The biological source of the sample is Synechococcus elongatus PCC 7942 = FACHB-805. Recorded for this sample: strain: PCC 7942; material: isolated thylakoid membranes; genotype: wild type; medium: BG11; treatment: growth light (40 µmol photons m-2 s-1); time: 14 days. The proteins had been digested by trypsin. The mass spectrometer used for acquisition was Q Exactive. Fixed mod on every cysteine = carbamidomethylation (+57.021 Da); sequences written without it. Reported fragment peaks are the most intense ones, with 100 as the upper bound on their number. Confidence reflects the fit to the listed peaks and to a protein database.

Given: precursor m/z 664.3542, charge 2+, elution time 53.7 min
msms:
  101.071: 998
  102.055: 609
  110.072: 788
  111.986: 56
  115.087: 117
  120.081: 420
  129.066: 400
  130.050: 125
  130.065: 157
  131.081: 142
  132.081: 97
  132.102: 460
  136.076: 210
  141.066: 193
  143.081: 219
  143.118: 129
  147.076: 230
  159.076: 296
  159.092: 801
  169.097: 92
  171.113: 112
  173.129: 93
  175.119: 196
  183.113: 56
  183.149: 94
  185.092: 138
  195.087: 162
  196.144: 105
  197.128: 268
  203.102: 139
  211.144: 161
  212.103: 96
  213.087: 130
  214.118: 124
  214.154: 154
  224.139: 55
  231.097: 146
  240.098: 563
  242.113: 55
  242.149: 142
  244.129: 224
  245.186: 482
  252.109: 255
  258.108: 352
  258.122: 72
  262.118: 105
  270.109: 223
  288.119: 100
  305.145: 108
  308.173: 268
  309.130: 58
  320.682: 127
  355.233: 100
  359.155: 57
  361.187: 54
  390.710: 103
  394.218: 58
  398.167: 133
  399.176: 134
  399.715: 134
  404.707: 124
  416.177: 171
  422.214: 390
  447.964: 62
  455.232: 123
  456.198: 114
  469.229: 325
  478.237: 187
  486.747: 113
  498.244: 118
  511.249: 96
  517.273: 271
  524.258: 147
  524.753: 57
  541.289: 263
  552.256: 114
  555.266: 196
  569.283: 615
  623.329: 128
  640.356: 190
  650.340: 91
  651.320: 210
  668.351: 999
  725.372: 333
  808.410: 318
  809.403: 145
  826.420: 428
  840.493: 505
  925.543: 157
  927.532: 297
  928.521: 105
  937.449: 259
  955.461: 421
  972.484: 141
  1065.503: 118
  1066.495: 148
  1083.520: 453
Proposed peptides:
  LGHNFVGTEQIL: 99%
Mods: none
Monoisotopic mass: 1326.6932 Da
Share of listed intensity explained: 53%
Order not fixed by the main ion series: L1-G2
Assignments: Q immonium 101.071 | E immonium 102.055 | H immonium 110.072 | F immonium 120.081 | y1 132.102 | a2 143.118 | b2 171.113 | y2 245.186 | int GTE-H2O 270.109 | int GTE 288.119 | b3 308.173 | int GHN 309.130 | y3-H2O 355.233 | int TEQ 359.155 | int NFV 361.187 | a4 394.218 | int HNF 399.176 | b8-H2O++ 404.707 | int GTEQ 416.177 | b4 422.214 | int GHNF 456.198 | b9-H2O++ 469.229 | b9++ 478.237 | int HNFV 498.244 | a5 541.289 | b5-NH3 552.256 | b5 569.283 | a6 640.356 | b6-H2O 650.340 | b6-NH3 651.320 | b6 668.351 | b7 725.372 | b8-H2O 808.410 | b8 826.420 | b9-H2O 937.449 | b9 955.461 | b10-H2O 1065.503 | b10-NH3 1066.495 | b10 1083.520